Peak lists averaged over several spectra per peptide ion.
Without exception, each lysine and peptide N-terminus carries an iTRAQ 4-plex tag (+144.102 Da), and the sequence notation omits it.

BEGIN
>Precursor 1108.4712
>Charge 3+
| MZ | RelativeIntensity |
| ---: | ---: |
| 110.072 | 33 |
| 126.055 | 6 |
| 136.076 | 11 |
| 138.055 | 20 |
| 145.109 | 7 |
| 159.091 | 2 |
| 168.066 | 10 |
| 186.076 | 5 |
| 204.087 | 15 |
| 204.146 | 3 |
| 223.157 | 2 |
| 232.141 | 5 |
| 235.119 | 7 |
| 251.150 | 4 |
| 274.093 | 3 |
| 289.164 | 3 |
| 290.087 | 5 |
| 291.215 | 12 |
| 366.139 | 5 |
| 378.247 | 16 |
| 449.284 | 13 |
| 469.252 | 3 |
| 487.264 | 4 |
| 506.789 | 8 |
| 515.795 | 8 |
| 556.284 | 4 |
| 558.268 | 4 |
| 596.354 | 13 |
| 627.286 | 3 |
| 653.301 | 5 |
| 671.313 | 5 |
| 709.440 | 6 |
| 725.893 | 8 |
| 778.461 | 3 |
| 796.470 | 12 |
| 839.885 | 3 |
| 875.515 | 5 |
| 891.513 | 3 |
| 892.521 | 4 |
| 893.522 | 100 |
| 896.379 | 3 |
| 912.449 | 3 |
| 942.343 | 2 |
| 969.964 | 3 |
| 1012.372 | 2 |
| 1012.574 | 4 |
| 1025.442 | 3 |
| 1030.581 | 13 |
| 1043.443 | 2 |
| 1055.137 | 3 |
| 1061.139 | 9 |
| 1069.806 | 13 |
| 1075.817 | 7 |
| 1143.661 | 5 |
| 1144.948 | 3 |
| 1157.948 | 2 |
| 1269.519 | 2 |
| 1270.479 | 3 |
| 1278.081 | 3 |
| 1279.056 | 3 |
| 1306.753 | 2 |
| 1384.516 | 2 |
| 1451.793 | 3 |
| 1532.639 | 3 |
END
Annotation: y1 +K (291.215) | y2 +S (378.247) | y3 +A (449.284) | y4 +F (596.354) | y5 +L (709.440) | y6 +S (796.470) | y7 +P (893.522) | y8 +H (1030.581) | y8^2 (515.795) | y9 +L (1143.661) | y12^2 +GSY (725.893) | y15^2 +EED (912.449) | y16^2 +D (969.964) | b1 +S (232.141) | b2 +G (289.164) | b4 +PT (487.264) | b8 (1012.372) | y6-H2O (778.461) | y7-H2O (875.515) | y8-H2O (1012.574) | y8-H2O^2 (506.789) | b4-H2O (469.252) | b5-H3PO4 (556.284) | b6-H3PO4 (671.313) | b9-H3PO4 (1043.443) | a1 (204.146) | precursor-H3PO4^3 (1075.817) | int. LH-CO (223.157) | int. HP (235.119) | int. LH (251.150) | Imm-H (110.072) | Imm-Y (136.076) | tag ion (145.109)
Possible peptides:
  SGPTS(+79.97)DNEEEDDEEDGSYLHPSLFASK [0.95]
PTMs: phosphorylation on S5; Explained intensity: 69%; Bonds covered: 16 of 26; Protein's organism: Mus musculus

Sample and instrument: Material from Mus musculus was analysed. Ion dissociation was performed by HCD.